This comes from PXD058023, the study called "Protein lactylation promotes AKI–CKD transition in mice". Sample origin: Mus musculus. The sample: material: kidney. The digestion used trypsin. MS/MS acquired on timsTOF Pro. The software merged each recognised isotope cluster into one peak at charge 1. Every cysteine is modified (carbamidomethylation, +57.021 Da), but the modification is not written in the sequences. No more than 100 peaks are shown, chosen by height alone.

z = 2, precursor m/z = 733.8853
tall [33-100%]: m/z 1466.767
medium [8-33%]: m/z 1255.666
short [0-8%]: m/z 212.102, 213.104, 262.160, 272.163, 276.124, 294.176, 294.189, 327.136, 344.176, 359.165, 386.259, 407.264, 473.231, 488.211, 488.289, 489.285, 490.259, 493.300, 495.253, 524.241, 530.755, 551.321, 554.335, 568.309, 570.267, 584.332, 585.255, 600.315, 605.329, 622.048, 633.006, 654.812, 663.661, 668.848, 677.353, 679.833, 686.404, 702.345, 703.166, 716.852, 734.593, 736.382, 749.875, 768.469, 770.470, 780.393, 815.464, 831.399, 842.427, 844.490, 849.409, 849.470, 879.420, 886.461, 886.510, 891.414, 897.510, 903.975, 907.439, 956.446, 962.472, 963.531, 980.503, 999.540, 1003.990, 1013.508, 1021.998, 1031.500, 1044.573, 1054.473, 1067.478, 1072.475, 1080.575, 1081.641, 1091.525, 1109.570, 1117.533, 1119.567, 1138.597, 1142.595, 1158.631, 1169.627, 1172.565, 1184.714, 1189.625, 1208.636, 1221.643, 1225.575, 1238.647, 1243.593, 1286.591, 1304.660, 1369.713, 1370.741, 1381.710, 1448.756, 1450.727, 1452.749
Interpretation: PNPNFEK[+86.0368]FLFK
Probability correct: 90%
Mods: hydroxyisobutyrylation on K7; Monoisotopic mass: 1465.7606 Da; Cleavages seen: 8 of 10; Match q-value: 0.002; Termini: one end was not made by the enzyme; Order not shown by the fragments: P3-N4, F10-K11
Fragment annotation: [(1466.767, "parent+"), (1255.666, "y(9)+"), (1369.713, "y(10)+"), (897.510, "y(6)+"), (554.335, "y(4)+"), (1238.647, "y(9)-NH3+"), (1044.573, "y(7)+"), (849.409, "int(PNFEK[+86.0368]F)"), (407.264, "y(3)+"), (212.102, "b(2)+"), (702.345, "int(PNFEK[+86.0368])"), (768.469, "y(5)+"), (570.267, "b(5)+"), (530.755, "b(8)++"), (488.211, "int(PNFE)"), (294.176, "y(2)+")]